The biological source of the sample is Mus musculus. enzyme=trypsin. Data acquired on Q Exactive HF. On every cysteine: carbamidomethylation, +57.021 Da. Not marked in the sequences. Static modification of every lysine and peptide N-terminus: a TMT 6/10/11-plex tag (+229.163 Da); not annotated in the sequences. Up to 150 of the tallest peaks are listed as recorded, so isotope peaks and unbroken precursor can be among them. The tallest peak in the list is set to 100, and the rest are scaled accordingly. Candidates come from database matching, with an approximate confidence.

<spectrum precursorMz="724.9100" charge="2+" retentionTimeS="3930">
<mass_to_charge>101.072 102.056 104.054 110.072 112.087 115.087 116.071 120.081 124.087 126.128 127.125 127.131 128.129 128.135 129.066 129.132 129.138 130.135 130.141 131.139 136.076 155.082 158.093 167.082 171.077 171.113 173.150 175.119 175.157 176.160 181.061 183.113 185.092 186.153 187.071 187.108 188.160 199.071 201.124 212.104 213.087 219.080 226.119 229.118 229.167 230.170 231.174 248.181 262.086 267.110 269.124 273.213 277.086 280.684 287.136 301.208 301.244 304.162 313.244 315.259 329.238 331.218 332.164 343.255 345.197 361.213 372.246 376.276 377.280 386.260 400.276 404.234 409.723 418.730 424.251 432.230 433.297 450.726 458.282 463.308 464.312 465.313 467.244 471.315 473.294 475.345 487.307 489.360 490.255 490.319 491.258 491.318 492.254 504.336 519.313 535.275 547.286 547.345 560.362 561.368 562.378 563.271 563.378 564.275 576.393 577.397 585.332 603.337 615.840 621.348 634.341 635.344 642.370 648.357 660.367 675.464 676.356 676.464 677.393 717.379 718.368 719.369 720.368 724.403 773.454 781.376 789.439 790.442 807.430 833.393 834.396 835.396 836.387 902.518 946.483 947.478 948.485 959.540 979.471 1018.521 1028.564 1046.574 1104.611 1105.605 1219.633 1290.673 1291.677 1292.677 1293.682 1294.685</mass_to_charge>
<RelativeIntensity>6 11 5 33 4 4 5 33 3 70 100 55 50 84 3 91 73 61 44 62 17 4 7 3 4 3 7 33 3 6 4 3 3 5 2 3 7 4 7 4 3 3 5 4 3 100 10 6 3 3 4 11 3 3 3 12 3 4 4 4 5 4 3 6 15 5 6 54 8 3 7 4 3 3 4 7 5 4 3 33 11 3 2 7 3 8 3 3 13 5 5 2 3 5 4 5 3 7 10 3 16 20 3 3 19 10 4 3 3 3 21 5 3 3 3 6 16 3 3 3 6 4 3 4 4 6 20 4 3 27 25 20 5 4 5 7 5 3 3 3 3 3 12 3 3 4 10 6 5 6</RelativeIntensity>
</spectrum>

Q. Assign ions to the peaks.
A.
y1 +R: 175.119
y2 +E: 304.162
y5 +GSV: 547.286
y6 +L: 660.367
y7 +L: 773.454
y10 +SMI: 1104.611
b1 +D: 345.197
b2 +S: 432.230
b3 +M: 563.271
b4 +I: 676.356
b5 +L: 789.439
b6 +L: 902.518
b7 +G: 959.540
b8 +S: 1046.574
y1-NH3: 158.093
y2-NH3: 287.136
b8-H2O: 1028.564
a2: 404.234
a3: 535.275
a4: 648.357
internal-SMI: 332.164
Imm-E: 102.056
Imm-M: 104.054
Imm-R-NH3: 112.087
intact tag: 230.170
reporter: 126.128
reporter: 127.125
reporter: 127.131
reporter: 128.129
reporter: 128.135
reporter: 129.132
reporter: 129.138
reporter: 130.135
reporter: 130.141
reporter: 131.139
intact tag iso1: 231.174
b3 iso1: 564.275
b5 iso1: 790.442
y10 iso1: 1105.605

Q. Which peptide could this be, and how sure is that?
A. DSMILLGSVER, probability 90%
Apparently also in the isolation window: MEIDDLASNM(ox)EVISK, charge 3, m/z 723.71; its peaks: y1 376.276, y2 463.308, b2 490.255, y3 576.393, b3 603.337, y4 675.464, b4 718.368, b5 833.393, b6 946.483